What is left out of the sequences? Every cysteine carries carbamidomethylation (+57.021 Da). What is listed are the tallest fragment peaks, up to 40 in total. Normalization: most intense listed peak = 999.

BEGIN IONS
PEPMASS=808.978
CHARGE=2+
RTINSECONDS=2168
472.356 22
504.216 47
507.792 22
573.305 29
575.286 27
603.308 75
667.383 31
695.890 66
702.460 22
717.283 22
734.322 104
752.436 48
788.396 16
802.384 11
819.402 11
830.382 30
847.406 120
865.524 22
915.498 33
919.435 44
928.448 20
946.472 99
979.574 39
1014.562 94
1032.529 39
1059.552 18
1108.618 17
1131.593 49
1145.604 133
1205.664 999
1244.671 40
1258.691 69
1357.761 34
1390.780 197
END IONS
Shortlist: {"IIGKPENYVMIVLK": "99%"}
Elemental formula: C76H129N17O19S; Calculated monoisotopic mass: 1615.9371 Da; Intensity explained: 75%; Precursor neutral mass: 1615.941 Da; Stretches of unproven order: L13-K14
Interpreted peaks:
472.356  y4
507.792  b9 2+
573.305  b10 2+
667.383  y11 2+
695.890  y12 2+
702.460  y6
734.322  int. PENYVM
752.436  b7
865.524  y7
915.498  b8
979.574  y8
1014.562  b9
1108.618  y9
1145.604  b10
1205.664  y10
1258.691  b11
1357.761  b12
1390.780  y12

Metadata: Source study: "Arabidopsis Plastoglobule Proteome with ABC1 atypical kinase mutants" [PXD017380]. Taxon: Arabidopsis thaliana. Sample details: strain: Col-0; time: 2.5 weeks growth; medium: soil, 16 hour photoperiod. The peptides result from digestion with trypsin. Acquisition was done on Q Exactive.